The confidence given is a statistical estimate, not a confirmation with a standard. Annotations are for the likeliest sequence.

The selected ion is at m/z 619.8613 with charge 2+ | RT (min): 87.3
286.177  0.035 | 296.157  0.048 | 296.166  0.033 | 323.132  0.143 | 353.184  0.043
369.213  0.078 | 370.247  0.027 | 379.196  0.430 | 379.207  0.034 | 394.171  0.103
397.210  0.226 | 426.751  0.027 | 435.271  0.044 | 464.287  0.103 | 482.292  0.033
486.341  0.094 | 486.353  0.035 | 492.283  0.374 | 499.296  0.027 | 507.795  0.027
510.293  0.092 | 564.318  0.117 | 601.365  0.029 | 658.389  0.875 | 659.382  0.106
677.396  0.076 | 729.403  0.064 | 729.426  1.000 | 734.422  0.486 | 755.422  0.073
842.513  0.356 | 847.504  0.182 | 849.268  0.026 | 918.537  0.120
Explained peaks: {"y4": 486.34, "y5": 601.37, "y6": 658.39, "y7": 729.43, "y8": 842.51, "y10^2": 507.80, "b3": 296.16, "b4": 397.21, "b5": 510.29, "y3-NH3": 370.25, "y10-NH3^2": 499.30, "b4-H2O": 379.20, "b5-H2O": 492.28, "a4": 369.21, "int IAT": 286.18}
Candidate: (-17.03)-QIATLAGDVVLR (0.99)
Molecular formula: C55H95N15O17 | Calculated mass: 1237.7030 Da | Precursor error: +4.0 ppm | Matched intensity: 67% | Cleavages seen: 7 of 11 | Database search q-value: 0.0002 | Neutral mass: 1237.708 Da | Stretches of unproven order: Q1-I2, V9-R12

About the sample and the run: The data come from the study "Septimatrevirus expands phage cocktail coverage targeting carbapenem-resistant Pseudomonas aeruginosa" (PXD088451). The enzyme used for digestion was trypsin. MS/MS acquired on timsTOF HT.